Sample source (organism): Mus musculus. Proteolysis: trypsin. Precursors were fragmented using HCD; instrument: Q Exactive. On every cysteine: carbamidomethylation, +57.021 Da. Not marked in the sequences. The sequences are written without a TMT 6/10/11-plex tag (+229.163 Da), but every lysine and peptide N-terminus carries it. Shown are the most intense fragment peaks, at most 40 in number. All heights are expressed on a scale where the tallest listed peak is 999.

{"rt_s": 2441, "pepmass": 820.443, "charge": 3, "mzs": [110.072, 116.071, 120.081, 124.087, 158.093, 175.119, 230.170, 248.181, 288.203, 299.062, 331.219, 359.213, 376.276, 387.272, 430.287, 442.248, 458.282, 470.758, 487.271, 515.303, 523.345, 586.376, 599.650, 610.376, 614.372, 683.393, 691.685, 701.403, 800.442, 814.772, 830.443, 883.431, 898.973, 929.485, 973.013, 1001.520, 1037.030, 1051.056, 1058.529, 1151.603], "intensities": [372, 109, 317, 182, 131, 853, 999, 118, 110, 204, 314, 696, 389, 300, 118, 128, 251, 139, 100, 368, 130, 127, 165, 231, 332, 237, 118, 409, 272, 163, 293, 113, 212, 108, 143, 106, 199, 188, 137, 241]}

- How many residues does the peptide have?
  Residues: 20.

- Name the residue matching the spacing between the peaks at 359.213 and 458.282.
  The gap equals 99.069 and corresponds to valine (V), which has a residue mass of 99.068.

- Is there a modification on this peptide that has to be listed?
  No, none.

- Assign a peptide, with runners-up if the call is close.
  EVGVSISGSTVREEHFEVLR [0.99]

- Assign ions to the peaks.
  immonium H	110.072
immonium F	120.081
y1-NH3	158.093
y1	175.119
cleaved tag	230.170
y2	288.203
a1	331.219
b1	359.213
y3	387.272
a2	430.287
b2	458.282
b3	515.303
a4	586.376
b4	614.372
b5-H2O	683.393
b5	701.403
y6	800.442
precursor-NH3^3+	814.772
b14^2+	830.443
b15^2+	898.973
y7	929.485
y17^2+	973.013
y18^2+	1001.520
b17^2+	1037.030
y19^2+	1051.056
y8	1058.529

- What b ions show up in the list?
  b1, b2, b3, b4, b5, b14, b15 and b17.

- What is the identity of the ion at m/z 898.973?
  m/z 898.973, ion b15^2+, the first 15 residues (EVGVSISGSTVREEH), charge 2+.